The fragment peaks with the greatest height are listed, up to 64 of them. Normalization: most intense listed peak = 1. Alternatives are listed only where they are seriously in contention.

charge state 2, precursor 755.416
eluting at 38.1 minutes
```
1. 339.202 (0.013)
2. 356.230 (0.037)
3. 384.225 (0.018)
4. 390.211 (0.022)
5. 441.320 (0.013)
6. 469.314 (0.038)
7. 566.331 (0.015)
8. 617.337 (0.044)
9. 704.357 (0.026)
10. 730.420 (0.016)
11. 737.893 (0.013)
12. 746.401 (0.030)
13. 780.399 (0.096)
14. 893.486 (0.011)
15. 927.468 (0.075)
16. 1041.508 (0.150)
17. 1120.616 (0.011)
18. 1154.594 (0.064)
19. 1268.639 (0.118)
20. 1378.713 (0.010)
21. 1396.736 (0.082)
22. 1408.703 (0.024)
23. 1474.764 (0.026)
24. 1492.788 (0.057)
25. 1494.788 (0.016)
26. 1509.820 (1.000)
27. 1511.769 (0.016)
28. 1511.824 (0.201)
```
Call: LKNINFYNITGGR
How sure: high
PTMs: none; Monoisotopic mass: 1508.8100 Da; Matched intensity: 82%; Cleavages seen: 8 of 12; Measured neutral mass: 1508.817 Da; Order not shown by the fragments: N8-I9, T10-R13
Peak annotations: 339.202: b3-NH3+, 356.230: b3+, 390.211: y4+, 441.320: a4+, 469.314: b4+, 566.331: b5-NH3+, 617.337: y6+, 730.420: b6+, 746.401: precursor-H2O++, 780.399: y7+, 893.486: b7+, 927.468: y8+, 1041.508: y9+, 1120.616: b9+, 1154.594: y10+, 1268.639: y11+, 1378.713: y12-H2O+, 1396.736: y12+, 1509.820: precursor+

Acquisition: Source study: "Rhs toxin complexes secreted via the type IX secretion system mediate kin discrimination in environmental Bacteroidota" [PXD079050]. The sample comes from Chryseobacterium nematophagum. Experimental condition: material: culture supernatant (secreted proteins); genotype: wild type; time: overnight culture; extract: TCA precipitation. Proteolysis: trypsin. MS used: timsTOF HT.